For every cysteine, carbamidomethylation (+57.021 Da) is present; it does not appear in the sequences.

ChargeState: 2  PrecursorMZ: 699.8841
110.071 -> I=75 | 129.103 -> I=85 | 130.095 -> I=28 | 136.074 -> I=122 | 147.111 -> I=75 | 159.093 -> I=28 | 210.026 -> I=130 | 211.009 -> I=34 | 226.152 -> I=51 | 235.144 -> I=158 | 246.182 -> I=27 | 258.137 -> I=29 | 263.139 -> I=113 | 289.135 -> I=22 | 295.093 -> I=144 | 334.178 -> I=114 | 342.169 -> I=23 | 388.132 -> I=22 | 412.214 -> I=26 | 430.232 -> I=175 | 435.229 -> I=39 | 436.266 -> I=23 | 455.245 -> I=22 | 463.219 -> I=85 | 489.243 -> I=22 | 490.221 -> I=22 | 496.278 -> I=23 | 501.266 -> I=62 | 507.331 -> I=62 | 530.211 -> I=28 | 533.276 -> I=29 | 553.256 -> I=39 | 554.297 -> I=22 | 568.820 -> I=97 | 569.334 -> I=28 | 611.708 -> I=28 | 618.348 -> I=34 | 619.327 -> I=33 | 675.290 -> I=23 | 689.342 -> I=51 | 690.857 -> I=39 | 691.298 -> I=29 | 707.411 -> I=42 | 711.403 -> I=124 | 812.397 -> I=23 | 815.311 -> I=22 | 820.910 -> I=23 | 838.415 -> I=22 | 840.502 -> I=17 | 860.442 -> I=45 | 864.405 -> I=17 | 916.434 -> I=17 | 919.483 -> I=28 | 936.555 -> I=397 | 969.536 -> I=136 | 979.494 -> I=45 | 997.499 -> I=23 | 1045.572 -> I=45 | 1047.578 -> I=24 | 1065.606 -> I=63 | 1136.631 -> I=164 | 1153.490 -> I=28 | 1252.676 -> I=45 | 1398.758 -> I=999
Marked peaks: 147.111: y1; 430.232: y4; 501.266: y5; 711.403: y7; 936.555: y9; 1065.606: y10; 1136.631: y11; 568.820: y11++; 618.348: y12++; 263.139: b2; 334.178: b3; 463.219: b4; 969.536: b9; 1252.676: b12; 129.103: y1-H2O; 412.214: y4-H2O; 1047.578: y10-H2O; 235.144: a2; 1398.758: precursor; 507.331: int(PKPLA); 136.074: imm(Y)
Leading candidate: YVAEPKPLAPGEK
Estimated confidence: high
Other possibilities: -
Modified residues: none
Theoretical neutral mass: 1397.7555 Da
Precursor mass error: -1.3 ppm
Matched intensity: 68%
Bonds covered: 8 of 12
Precursor neutral mass: 1397.754 Da
Order taken from the database: P5-K6, P7-L8, P10-E12

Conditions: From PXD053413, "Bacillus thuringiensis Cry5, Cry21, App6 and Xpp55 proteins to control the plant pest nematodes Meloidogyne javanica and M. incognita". The sample was taken from Bacillus thuringiensis. Proteolysis: trypsin. Acquisition was done on TripleTOF 6600.